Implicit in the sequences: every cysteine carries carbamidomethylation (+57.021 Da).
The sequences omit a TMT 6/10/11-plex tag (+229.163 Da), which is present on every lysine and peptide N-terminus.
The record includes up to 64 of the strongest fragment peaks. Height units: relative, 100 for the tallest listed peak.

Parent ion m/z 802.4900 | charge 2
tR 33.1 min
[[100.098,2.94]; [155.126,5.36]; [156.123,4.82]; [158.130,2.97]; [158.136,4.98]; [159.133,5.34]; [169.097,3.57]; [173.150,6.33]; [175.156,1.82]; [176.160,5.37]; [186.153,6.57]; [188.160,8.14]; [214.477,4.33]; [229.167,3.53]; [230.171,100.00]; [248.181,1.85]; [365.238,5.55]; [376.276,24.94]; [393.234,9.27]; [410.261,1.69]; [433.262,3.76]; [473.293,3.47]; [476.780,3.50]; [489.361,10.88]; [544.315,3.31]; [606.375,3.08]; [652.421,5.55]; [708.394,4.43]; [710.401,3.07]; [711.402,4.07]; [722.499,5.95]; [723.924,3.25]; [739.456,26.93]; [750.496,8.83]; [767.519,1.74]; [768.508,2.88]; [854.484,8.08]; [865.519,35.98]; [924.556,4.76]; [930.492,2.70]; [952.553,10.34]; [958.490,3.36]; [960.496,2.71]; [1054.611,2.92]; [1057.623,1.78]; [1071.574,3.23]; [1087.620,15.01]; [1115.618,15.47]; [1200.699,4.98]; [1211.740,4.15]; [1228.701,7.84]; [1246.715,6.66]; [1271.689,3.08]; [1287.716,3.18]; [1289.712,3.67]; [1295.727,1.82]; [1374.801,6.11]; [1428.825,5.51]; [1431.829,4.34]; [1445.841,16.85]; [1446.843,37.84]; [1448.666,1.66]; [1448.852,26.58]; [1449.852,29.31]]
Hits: {"YKDSYLK": 0.99}
PTMs: only the fixed ones | Molecular formula: C67[13C]12H125N12[15N]3O19 | Calculated monoisotopic mass: 1602.9590 Da | Precursor mass error: +4.0 ppm | Taxon: Mus musculus | Precursor neutral mass: 1602.965 Da
Marked peaks: 230.171 is whole tag; 865.519 is b3; 739.456 is y4; 376.276 is y1; 1115.618 is b5; 1087.620 is a5; 489.361 is y2; 952.553 is b4; 393.234 is b1; 750.496 is b2; 854.484 is y5; 1228.701 is b6; 722.499 is a2; 365.238 is a1; 652.421 is y3; 1200.699 is a6; 924.556 is a4; 1211.740 is y6; 476.780 is b4 2+; 606.375 is y6 2+

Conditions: The sample was taken from Mus musculus. The sample: material: skeletal muscle. Proteolysis: trypsin. Source instrument: Q Exactive HF.